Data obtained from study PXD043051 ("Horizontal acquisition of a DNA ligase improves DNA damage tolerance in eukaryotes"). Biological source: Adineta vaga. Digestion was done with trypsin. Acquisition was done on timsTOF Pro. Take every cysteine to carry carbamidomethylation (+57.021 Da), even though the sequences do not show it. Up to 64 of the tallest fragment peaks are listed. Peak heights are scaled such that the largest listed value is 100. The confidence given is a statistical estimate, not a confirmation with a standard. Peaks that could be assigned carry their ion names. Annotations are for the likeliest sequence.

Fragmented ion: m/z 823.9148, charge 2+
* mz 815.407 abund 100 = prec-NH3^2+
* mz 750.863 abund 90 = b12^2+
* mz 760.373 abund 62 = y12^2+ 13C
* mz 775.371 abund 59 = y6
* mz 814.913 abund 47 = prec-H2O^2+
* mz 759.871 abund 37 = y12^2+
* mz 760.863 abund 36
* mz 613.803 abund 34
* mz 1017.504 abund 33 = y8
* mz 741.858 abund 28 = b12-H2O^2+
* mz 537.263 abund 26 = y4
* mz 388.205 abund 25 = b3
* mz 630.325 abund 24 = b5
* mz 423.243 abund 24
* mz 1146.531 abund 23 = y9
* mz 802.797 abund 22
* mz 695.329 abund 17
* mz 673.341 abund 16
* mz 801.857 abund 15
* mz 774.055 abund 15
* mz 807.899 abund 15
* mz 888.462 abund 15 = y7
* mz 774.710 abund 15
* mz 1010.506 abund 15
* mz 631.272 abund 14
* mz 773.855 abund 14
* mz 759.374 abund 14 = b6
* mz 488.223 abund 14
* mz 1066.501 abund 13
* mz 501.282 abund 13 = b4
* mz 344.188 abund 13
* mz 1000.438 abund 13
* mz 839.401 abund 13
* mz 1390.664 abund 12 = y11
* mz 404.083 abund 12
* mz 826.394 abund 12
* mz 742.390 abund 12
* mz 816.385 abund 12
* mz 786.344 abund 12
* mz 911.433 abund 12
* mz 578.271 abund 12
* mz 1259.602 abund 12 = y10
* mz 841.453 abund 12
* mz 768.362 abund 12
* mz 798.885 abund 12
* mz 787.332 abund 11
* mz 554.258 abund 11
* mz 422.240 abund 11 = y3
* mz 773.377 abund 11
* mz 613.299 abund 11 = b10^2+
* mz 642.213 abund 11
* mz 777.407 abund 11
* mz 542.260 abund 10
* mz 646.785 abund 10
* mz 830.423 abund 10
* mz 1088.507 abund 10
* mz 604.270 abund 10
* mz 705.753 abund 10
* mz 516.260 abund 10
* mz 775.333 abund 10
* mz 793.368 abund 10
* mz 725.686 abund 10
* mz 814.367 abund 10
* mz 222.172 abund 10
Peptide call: KQMIEELHTDFQK (confident)
Modified residues: none
Mass error: +1.0 ppm
Explained intensity: 51%
Cleavages seen: 10 of 12
Order not shown by the fragments: H8-T9, F11-Q12